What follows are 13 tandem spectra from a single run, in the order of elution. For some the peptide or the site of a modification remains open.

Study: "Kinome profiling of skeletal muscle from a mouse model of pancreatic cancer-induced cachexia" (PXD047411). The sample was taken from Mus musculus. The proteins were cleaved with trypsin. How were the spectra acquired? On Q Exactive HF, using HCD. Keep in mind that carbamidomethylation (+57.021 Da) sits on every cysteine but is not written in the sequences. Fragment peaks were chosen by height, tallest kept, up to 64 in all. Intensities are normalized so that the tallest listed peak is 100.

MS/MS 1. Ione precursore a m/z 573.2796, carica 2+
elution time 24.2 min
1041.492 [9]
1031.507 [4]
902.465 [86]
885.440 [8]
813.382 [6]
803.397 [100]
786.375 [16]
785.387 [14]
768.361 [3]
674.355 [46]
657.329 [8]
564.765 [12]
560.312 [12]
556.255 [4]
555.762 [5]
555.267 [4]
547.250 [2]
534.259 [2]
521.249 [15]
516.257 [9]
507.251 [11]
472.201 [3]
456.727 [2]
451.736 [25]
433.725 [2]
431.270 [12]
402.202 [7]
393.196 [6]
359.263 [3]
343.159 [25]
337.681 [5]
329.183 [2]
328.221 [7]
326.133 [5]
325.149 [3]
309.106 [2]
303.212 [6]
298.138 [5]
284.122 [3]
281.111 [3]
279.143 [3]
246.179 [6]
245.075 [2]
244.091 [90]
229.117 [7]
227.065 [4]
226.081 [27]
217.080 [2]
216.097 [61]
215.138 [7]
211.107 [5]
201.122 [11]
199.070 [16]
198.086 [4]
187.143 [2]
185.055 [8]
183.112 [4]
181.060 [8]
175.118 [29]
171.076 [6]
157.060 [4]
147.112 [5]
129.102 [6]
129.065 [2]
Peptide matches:
- NEVENEQKR (confident, 99%)
Bonds covered: 8 of 8
Order taken from the database: none
Labelled peaks: 175.118 y1; 201.122 internal EV-CO; 211.107 internal EV-H2O; 216.097 a2; 226.081 b2-H2O; 227.065 b2-NH3; 229.117 internal EV; 244.091 b2; 303.212 y2; 325.149 b3-H2O; 326.133 b3-NH3; 337.681 y5 2+; 343.159 b3; 393.196 y6-H2O 2+; 402.202 y6 2+; 431.270 y3; 451.736 y7 2+; 472.201 b4; 507.251 y8-H2O 2+; 516.257 y8 2+; 560.312 y4; 564.765 p-NH3 2+; 657.329 y5-NH3; 674.355 y5; 785.387 y6-H2O; 786.375 y6-NH3; 803.397 y6; 885.440 y7-NH3; 902.465 y7; 1031.507 y8

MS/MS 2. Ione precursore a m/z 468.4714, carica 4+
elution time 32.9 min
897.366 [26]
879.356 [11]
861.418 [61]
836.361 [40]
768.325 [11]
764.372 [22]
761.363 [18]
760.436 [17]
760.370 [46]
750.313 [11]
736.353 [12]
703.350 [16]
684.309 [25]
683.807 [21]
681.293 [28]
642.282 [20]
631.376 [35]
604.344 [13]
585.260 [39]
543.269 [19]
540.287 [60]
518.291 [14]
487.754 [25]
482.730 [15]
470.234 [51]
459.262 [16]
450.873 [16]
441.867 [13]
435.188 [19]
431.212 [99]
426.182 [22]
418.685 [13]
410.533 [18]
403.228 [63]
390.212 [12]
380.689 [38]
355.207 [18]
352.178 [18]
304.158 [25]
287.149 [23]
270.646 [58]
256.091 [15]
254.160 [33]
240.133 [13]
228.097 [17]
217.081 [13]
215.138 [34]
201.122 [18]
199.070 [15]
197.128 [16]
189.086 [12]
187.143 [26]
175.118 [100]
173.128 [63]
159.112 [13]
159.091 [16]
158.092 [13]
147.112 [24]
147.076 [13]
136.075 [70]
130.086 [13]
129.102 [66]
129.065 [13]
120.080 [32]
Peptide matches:
- RPTDDGGS[-18.0106]EITGYHVER (tentative, 60%)
- RPTDDGGSE[-18.0106]ITGYHVER (doubtful, 20%)
- something else (doubtful, 20%)
Too few site-determining ions to place the modification firmly.
Labelled peaks, taking the likeliest candidate: 136.075 imm(Y); 158.092 y1-NH3; 175.118 y1; 187.143 internal IT-CO; 189.086 internal TD-CO; 197.128 internal IT-H2O; 199.070 internal S[-18.0106]E; 215.138 internal IT; 217.081 internal TD; 254.160 b2; 256.091 internal GS[-18.0106]E; 270.646 y4 2+; 304.158 y2; 352.178 y5 2+; 355.207 b3; 380.689 y6 2+; 403.228 y3; 410.533 y11 3+; 431.212 y7 2+; 470.234 b4; 487.754 y8 2+; 540.287 y4; 543.269 y9-H2O 2+; 585.260 b5; 642.282 b6; 681.293 b7-H2O; 703.350 y5; 750.313 b8-H2O; 760.370 y6; 768.325 b8; 861.418 y7; 879.356 b9-H2O; 897.366 b9

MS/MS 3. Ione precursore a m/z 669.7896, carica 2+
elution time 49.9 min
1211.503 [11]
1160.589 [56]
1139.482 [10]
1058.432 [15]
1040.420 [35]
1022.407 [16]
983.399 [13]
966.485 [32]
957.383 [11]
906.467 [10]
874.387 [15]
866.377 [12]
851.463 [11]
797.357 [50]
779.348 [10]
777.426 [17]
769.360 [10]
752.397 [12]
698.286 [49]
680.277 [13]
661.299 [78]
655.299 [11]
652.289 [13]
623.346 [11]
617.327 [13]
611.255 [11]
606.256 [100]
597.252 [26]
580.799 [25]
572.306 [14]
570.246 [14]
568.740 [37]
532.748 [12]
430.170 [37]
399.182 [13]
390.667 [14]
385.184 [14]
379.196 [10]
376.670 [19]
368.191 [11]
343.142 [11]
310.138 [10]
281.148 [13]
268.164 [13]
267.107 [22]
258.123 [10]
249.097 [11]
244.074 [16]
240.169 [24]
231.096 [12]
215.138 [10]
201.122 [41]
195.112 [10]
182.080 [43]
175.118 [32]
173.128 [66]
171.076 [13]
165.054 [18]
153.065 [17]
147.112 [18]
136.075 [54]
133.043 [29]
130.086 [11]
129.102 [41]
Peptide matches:
- EHYPNGVCTVY (confident, 99%)
Bonds covered: 7 of 10
Order taken from the database: E1-H2, P4-G6
Labelled peaks: 133.043 imm(C(cam)); 136.075 imm(Y); 182.080 y1; 249.097 b2-H2O; 267.107 b2; 281.148 y2; 368.191 internal PNGV; 390.667 b7-NH3 2+; 399.182 b7 2+; 430.170 b3; 570.246 b10-H2O 2+; 680.277 b6-H2O; 698.286 b6; 769.360 a7; 779.348 b7-H2O; 797.357 b7; 957.383 b8; 1040.420 b9-H2O; 1058.432 b9; 1139.482 b10-H2O

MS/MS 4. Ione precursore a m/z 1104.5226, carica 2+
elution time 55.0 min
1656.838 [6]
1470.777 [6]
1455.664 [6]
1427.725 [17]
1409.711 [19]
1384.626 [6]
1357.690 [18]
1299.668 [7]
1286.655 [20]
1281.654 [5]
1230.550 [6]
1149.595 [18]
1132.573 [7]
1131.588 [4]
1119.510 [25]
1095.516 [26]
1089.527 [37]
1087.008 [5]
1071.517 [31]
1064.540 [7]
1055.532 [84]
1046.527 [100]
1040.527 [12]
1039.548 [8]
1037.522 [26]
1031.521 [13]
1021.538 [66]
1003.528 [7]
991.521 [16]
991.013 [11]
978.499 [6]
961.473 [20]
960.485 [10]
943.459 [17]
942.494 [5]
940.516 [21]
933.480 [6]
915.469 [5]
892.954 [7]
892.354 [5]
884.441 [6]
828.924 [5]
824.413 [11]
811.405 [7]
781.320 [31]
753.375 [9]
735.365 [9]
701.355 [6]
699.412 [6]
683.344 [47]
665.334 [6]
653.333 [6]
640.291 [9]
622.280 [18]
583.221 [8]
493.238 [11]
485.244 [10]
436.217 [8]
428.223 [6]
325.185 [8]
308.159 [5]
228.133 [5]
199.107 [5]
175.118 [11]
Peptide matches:
- EPVQGEIAHQPLQPTGPS[+79.9663]SR (tentative, 50%)
- EPVQGEIAHQPLQPTGPSS[+79.9663]R (tentative, 50%)
Too few site-determining ions to place the modification firmly.
Labelled peaks, taking the likeliest candidate: 175.118 y1; 199.107 a2; 228.133 internal VQ; 308.159 b3-H2O; 325.185 internal PVQ; 428.223 y4-H3PO4; 436.217 b4-H2O; 485.244 y5-H3PO4; 493.238 b5-H2O; 583.221 y5; 622.280 b6-H2O; 640.291 b6; 683.344 y7-H3PO4; 735.365 b7-H2O; 753.375 b7; 781.320 y7; 811.405 y8-H3PO4; 824.413 b8; 828.924 y16-H3PO4 2+; 892.354 y8-NH3; 892.954 y17-H3PO4 2+; 933.480 a9; 942.494 y18-H3PO4 2+; 943.459 b9-H2O; 961.473 b9; 991.013 y19-H3PO4 2+; 991.521 y19-H3PO4 2+ isotope; 1021.538 y10-H3PO4; 1055.532 p-H3PO4 2+; 1071.517 b10-H2O; 1089.527 b10; 1095.516 p-H2O 2+; 1119.510 y10; 1149.595 y11-H3PO4; 1230.550 y11-NH3; 1281.654 b12-H2O; 1286.655 y12-H3PO4; 1299.668 b12; 1357.690 y13-H3PO4; 1384.626 y12; 1409.711 b13-H2O; 1427.725 b13; 1455.664 y13; 1470.777 y14-H3PO4; 1656.838 y16-H3PO4

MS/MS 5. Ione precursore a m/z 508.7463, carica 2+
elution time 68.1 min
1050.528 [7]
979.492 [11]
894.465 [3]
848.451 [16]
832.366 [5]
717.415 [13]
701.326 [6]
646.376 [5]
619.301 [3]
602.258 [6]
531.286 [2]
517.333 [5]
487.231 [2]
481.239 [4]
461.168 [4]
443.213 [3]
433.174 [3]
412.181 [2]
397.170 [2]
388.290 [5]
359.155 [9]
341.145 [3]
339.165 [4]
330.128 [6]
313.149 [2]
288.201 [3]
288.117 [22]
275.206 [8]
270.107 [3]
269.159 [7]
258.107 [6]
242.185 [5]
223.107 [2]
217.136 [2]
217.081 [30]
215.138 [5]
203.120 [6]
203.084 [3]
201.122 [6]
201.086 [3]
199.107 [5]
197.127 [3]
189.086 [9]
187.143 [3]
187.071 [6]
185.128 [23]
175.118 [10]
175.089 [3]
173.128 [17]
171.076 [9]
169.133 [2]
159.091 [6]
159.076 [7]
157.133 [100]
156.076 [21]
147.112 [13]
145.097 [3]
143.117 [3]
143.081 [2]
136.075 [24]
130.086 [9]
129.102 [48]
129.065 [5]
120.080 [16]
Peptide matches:
- AIMVDSMLH (fairly confident, 90%)
Bonds covered: 6 of 8
Order taken from the database: A1-I2, S6-M7
Labelled peaks: 156.076 y1; 157.133 a2; 185.128 b2; 269.159 y2; 433.174 internal MVDS; 487.231 y4; 602.258 y5; 701.326 y6; 832.366 y7

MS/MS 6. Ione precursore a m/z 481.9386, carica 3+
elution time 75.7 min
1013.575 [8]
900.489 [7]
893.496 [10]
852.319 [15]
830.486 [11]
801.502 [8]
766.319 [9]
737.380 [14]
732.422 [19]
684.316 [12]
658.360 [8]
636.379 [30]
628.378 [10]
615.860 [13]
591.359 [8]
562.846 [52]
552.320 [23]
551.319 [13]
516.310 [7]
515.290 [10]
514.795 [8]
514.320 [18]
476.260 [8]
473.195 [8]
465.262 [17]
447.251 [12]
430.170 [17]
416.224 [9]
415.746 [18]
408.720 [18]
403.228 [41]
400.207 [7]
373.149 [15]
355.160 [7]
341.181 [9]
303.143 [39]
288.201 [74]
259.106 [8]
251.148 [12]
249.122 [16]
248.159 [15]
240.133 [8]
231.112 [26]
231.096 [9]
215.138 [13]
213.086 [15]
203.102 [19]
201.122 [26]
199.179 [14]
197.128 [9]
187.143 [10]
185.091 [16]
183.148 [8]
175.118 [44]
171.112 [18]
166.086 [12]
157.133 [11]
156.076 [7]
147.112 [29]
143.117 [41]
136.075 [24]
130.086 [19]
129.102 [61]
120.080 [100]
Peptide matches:
- KPDPLHQLVLHF (confident, 99%)
Bonds covered: 8 of 11
Order taken from the database: P2-D3, P4-L5, H6-Q7
Labelled peaks: 120.080 imm(F); 166.086 y1; 303.143 y2; 341.181 b3; 400.207 b7-NH3 2+; 408.720 b7 2+; 416.224 y3; 447.251 y7 2+; 465.262 b8 2+; 476.260 p-NH3 3+; 514.795 b9 2+; 515.290 y4; 551.319 b5; 552.320 y9 2+; 628.378 y5; 658.360 y11 2+; 893.496 y7

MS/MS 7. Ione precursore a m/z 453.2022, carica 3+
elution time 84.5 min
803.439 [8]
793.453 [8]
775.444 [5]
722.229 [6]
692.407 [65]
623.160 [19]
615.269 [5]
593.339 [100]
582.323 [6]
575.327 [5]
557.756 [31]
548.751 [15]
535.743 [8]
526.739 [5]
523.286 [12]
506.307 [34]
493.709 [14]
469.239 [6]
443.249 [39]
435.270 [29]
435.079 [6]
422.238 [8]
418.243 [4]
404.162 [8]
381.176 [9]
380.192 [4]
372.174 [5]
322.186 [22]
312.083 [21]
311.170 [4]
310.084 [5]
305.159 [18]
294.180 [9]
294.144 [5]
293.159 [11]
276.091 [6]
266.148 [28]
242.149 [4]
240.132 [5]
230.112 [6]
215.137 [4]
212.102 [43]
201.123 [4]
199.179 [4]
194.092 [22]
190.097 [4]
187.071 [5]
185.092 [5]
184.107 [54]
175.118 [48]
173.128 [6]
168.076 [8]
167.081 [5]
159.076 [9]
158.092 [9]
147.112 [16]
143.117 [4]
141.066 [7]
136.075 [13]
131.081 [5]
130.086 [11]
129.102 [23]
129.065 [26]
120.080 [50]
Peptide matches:
- GADPEDVITGAFK with a calcium ion in place of two protons (+37.947 Da); the site is not settled (fairly confident, 90%)
Labelled peaks: 120.080 imm(F); 129.065 b2; 129.102 y1-H2O; 130.086 y1-NH3; 147.112 y1; 212.102 internal TGA-H2O; 230.112 internal TGA; 294.180 y2; 372.174 y10 3+; 422.238 y4; 523.286 y5; 548.751 y10-H2O 2+; 557.756 y10 2+; 615.269 y11 2+; 623.160 b6; 722.229 b7

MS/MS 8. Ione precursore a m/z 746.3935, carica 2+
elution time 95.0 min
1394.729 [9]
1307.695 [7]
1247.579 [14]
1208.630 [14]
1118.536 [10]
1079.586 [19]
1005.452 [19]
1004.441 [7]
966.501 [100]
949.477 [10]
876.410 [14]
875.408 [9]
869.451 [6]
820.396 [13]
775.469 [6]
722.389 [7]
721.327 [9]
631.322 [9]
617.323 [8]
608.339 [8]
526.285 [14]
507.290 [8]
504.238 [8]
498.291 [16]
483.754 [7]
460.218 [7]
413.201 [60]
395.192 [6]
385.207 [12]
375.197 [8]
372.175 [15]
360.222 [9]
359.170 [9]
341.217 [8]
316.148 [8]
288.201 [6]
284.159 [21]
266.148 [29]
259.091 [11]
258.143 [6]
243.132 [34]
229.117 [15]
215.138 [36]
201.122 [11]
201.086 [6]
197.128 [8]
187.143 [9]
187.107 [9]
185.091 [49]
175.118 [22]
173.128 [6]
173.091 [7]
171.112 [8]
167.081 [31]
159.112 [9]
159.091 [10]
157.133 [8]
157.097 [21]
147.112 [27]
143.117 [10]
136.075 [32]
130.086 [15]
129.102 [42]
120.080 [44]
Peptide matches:
- PSVELPFNTFNVK (confident, 99%)
Bonds covered: 10 of 12
Order taken from the database: F7-N8, N11-V12
Labelled peaks: 120.080 imm(F); 129.102 y1-H2O; 130.086 y1-NH3; 147.112 y1; 157.097 a2; 159.112 internal SV-CO; 167.081 b2-H2O; 185.091 b2; 187.107 internal SV; 201.122 internal VE-CO; 215.138 internal EL-CO; 229.117 internal VE; 243.132 internal EL; 266.148 b3-H2O; 284.159 b3; 316.148 internal SVE; 359.170 internal PFN; 360.222 y3; 385.207 a4; 395.192 b4-H2O; 413.201 b4; 460.218 internal PFNT; 483.754 y8 2+; 498.291 a5; 507.290 y4; 526.285 b5; 608.339 y5; 721.327 internal PFNTFN; 869.451 y7; 949.477 y8-NH3; 966.501 y8; 1079.586 y9; 1208.630 y10; 1307.695 y11; 1394.729 y12

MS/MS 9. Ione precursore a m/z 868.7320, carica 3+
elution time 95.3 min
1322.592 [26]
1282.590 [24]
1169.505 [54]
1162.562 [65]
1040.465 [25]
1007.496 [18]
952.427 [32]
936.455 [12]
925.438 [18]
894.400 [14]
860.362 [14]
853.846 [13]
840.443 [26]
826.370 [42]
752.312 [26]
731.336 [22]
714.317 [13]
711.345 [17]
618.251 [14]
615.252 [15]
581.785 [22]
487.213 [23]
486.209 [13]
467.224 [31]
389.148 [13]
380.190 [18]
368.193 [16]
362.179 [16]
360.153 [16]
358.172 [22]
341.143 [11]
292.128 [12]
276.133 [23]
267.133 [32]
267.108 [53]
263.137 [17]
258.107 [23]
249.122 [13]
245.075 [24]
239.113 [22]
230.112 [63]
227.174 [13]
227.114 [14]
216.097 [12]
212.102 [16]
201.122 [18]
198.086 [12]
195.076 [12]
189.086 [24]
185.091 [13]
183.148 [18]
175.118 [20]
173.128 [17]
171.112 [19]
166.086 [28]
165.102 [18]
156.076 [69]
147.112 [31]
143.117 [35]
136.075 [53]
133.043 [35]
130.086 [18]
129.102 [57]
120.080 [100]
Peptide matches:
- HEISPFDVDEICPISLHEMQAH (confident, 99%)
Bonds covered: 16 of 21
Order taken from the database: H1-E2, P5-F6, P13-I14, S15-L16, M19-Q20
Labelled peaks: 120.080 imm(F); 133.043 imm(C(cam)); 156.076 y1; 173.128 internal IS-CO; 185.091 internal SP; 201.122 internal IS; 227.114 y2; 239.113 a2; 245.075 internal DE; 267.108 b2; 360.153 internal PFD; 362.179 b3-H2O; 380.190 b3; 389.148 internal EMQ; 467.224 b4; 486.209 y4; 581.785 y10 2+; 615.252 y5; 711.345 b6; 752.312 y6; 826.370 b7; 925.438 b8; 952.427 y8; 1040.465 b9; 1162.562 y10; 1169.505 b10; 1282.590 b11; 1322.592 y11

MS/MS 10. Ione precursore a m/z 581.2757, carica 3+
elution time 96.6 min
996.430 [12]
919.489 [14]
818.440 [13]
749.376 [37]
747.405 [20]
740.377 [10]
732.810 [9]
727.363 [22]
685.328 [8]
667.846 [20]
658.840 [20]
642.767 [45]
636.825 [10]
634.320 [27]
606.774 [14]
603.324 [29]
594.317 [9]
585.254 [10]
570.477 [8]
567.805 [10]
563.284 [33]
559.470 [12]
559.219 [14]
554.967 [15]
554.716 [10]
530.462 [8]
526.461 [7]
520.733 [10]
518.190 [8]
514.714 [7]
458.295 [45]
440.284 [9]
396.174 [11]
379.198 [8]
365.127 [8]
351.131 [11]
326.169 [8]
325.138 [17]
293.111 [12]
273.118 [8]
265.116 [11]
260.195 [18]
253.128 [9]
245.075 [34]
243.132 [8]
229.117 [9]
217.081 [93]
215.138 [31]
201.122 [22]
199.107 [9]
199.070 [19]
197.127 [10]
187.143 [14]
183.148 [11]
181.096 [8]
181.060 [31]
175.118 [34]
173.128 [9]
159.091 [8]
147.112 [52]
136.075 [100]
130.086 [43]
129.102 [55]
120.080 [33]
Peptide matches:
- DEYEAPTIVLDPTIK with a calcium ion in place of two protons (+37.947 Da) (unlocalised) (fairly confident, 90%)
Labelled peaks: 129.102 y1-H2O; 130.086 y1-NH3; 136.075 imm(Y); 147.112 y1; 181.096 internal PT-H2O; 187.143 internal TI-CO; 197.127 internal TI-H2O; 199.107 internal PT; 215.138 internal TI; 217.081 a2; 245.075 b2; 260.195 y2; 265.116 internal EY-CO; 293.111 internal EY; 440.284 y4-H2O; 458.295 y4; 567.805 y10 2+; 594.317 y11-H2O 2+; 603.324 y11 2+; 658.840 y12-H2O 2+; 667.846 y12 2+; 740.377 y13-H2O 2+; 749.376 y13 2+

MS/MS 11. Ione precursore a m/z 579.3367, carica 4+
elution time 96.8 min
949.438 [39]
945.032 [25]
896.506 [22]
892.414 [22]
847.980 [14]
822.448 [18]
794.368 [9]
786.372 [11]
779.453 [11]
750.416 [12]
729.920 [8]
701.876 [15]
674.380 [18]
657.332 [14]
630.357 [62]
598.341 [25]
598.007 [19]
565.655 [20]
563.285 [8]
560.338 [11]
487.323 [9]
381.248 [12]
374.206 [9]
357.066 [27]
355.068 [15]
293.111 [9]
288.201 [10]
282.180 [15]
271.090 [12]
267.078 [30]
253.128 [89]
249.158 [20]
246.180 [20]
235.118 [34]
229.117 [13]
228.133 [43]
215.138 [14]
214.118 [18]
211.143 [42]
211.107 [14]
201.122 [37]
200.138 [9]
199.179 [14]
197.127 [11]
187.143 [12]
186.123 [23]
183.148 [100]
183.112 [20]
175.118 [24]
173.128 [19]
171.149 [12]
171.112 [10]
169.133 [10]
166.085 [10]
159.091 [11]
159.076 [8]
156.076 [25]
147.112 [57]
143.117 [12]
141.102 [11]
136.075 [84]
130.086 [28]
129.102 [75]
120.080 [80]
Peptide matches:
- LNVVPPHVEFLRPLTDLQVK (fairly confident, 90%)
Bonds covered: 9 of 19
Order taken from the database: L1-N2, E9-D16, L17-Q18
Labelled peaks: 120.080 imm(F); 129.102 y1-H2O; 130.086 y1-NH3; 147.112 y1; 200.138 a2; 211.107 b2-NH3; 228.133 b2; 246.180 y2; 487.323 y4; 565.655 y14 3+; 598.007 y15 3+; 598.341 y15 3+ isotope; 630.357 y16 3+; 729.920 y12 2+; 779.453 y13 2+; 847.980 y14 2+; 896.506 y15 2+; 945.032 y16 2+

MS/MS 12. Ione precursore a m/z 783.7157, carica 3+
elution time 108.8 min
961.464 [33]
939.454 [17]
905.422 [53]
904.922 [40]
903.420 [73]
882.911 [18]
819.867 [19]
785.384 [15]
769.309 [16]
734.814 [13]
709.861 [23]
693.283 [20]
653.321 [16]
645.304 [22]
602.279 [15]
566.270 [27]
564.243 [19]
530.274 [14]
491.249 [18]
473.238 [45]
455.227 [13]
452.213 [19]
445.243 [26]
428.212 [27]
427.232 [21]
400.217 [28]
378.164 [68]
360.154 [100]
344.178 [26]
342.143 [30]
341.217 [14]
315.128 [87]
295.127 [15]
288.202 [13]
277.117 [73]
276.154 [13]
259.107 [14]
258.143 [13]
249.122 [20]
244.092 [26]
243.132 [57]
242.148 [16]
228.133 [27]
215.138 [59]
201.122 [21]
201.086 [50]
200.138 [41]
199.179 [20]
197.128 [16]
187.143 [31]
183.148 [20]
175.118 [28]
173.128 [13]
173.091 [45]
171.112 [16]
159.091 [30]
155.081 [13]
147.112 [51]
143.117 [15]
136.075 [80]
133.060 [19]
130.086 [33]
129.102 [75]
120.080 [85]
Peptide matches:
- AENIIGLGLPDTTIPIECQEK + a potassium ion in place of a proton (+37.956 Da) (site open) (fairly confident, 90%)
Labelled peaks: 129.102 y1-H2O; 130.086 y1-NH3; 147.112 y1; 173.091 a2; 201.086 b2; 228.133 internal GLG; 258.143 y2-H2O; 276.154 y2; 315.128 b3; 341.217 internal NII; 400.217 a4; 428.212 b4; 452.213 y7 2+; 564.243 y4; 693.283 y5; 734.814 y12 2+; 819.867 y14 2+; 903.420 y7; 904.922 y16 2+; 905.422 y16 2+ isotope; 961.464 y17 2+

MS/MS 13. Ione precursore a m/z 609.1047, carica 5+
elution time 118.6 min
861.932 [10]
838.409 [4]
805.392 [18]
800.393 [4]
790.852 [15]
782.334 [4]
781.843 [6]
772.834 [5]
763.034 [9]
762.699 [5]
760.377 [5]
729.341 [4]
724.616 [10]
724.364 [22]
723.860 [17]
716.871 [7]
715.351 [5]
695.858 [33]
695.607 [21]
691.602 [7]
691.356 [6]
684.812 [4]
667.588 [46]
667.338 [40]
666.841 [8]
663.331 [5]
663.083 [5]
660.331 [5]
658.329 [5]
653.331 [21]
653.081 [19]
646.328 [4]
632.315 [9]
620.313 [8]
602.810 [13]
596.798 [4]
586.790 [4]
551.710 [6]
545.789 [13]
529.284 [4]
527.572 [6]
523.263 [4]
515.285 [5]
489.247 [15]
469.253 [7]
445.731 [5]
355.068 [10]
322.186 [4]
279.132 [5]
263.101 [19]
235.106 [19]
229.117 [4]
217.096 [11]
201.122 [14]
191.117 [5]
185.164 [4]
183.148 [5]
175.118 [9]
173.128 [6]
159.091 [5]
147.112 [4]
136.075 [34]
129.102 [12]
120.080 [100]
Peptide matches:
- FDLGPLLSEPLVLYNQNLSNRPSFNR plus a calcium ion in place of two protons (+37.947 Da), site not determined (fairly confident, 90%)
Labelled peaks: 120.080 imm(F); 136.075 imm(Y); 173.128 internal LS-CO; 175.118 y1; 201.122 internal LS; 229.117 internal DL; 235.106 a2; 263.101 b2; 445.731 y7 2+; 489.247 y8 2+; 523.263 y4; 545.789 y9 2+; 602.810 y10 2+; 620.313 y5; 658.329 y11-NH3 2+; 666.841 y11 2+; 715.351 y12-NH3 2+; 723.860 y12 2+; 724.364 y12 2+ isotope; 762.699 y19 3+; 763.034 y19 3+ isotope; 800.393 y20 3+; 805.392 y13 2+; 861.932 y14 2+